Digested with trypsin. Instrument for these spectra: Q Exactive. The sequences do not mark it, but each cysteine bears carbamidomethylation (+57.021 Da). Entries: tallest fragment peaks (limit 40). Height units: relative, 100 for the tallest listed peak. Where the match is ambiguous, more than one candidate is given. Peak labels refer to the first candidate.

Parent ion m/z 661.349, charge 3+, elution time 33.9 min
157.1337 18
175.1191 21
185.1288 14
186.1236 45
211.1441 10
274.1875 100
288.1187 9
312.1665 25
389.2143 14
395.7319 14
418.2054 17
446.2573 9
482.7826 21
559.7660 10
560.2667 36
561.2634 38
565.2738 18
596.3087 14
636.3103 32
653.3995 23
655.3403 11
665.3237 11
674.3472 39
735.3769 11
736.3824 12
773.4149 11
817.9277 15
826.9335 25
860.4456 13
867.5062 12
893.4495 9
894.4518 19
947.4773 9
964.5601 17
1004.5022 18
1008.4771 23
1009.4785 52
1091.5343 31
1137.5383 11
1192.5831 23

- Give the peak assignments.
  y1 +R 175.1191, y2 +V 274.1875, y3 +D 389.2143, y5 +GD 561.2634, y6 +I 674.3472, y7 +V 773.4149, y8 +S 860.4456, y9 +S 947.4773, y10 +G 1004.5022, y11 +S 1091.5343, y12 +T 1192.5831, y13 2+ +H 665.3237, y16 2+ +PLL 826.9335, b7 653.3995, b8 2+ +H 395.7319, b9 2+ +T 446.2573, y16-H2O 2+ 817.9277, b4-H2O 312.1665, b13-H2O 2+ 596.3087, prec-H2O 3+ 655.3403, int(GK) 186.1236, int(PL) 211.1441

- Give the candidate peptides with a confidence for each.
  1. GSGKPLLHTSGSSVIGDDVR - 0.99

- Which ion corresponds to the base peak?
  Peak at m/z 274.1875, assigned y2: the last 2 residues (VR), charge 1+.

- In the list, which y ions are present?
  y1, y2, y3, y5, y6, y7, y8, y9, y10, y11, y12, y13 and y16.

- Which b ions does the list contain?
  b7, b8 and b9.

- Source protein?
  Male sterility protein-like protein (MXAN_5469, Q1D161), residues 89 to 108.